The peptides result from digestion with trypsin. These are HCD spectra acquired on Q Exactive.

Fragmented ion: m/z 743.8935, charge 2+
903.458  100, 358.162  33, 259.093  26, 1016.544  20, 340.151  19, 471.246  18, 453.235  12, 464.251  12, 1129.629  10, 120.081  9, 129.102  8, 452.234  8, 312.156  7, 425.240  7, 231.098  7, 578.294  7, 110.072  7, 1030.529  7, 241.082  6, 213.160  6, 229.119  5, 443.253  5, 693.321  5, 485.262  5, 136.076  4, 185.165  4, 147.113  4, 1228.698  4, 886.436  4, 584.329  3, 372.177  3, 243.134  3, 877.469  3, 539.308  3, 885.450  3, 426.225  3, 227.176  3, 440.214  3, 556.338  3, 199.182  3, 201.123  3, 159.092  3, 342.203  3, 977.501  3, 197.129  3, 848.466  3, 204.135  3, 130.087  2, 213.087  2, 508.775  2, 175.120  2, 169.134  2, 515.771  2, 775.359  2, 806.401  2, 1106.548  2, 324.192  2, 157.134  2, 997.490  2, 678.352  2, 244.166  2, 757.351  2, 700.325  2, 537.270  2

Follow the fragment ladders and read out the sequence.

Precursor m/z = 743.8935, charge = 2+, neutral mass = 1485.772 Da.

y-ion series, C-terminus onward, starting at 19.018 (water plus a proton):
y1 147.113: +128.095 = K
y2 204.135: +57.022 = G
y4 464.251: +260.116 = a gap, perhaps L/I + M(+15.99), or P + Y
y5 578.294: +114.043 = N
y6 693.321: +115.027 = D
y7 806.401: +113.080 = L/I
y8 903.458: +97.057 = P
y9 1016.544: +113.086 = L/I
y10 1129.629: +113.085 = L/I
y11 1228.698: +99.069 = V
Spacing between the final y ion and MH+: 258.08 = perhaps E + E

Take a proton (1.007) as the start and read the b series from the N-terminus:
b2 259.093: +258.086 = perhaps E + E
b3 358.162: +99.069 = V
b4 471.246: +113.084 = L/I
b5 584.329: +113.083 = L/I

So far the sequence reads [gap 258.086]VLLPLDN[gap 260.116]GK, with masses in place of the unread parts. Read L as L or I.

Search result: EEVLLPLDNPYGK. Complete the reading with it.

EE weighs 258.085, for the gap of 258.086.
PY weighs 260.116, for the gap of 260.116.
Its calculated mass is 1485.772 Da, and the precursor gives 1485.772.

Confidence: 99%
Ion assignments: 147.113 = y_1+; 204.135 = y_2+; 464.251 = y_4+; 578.294 = y_5+; 693.321 = y_6+; 806.401 = y_7+; 903.458 = y_8+; 452.234 = y_8++; 1016.544 = y_9+; 508.775 = y_9++; 1129.629 = y_10+; 1228.698 = y_11+; 259.093 = b_2+; 358.162 = b_3+; 471.246 = b_4+; 584.329 = b_5+; 129.102 = y_1-H2O+; 130.087 = y_1-NH3+; 885.450 = y_8-H2O+; 886.436 = y_8-NH3+; 241.082 = b_2-H2O+; 340.151 = b_3-H2O+; 453.235 = b_4-H2O+; 231.098 = a_2+; 443.253 = a_4+; 556.338 = a_5+; 185.165 = internal VL-CO; 199.182 = internal LL-CO; 201.123 = internal EV-CO; 213.160 = internal VL; 227.176 = internal LL; 229.119 = internal EV; 324.192 = internal EVL-H2O; 342.203 = internal EVL; 440.214 = internal PLDN; 537.270 = internal PLDNP; 136.076 = Imm-Y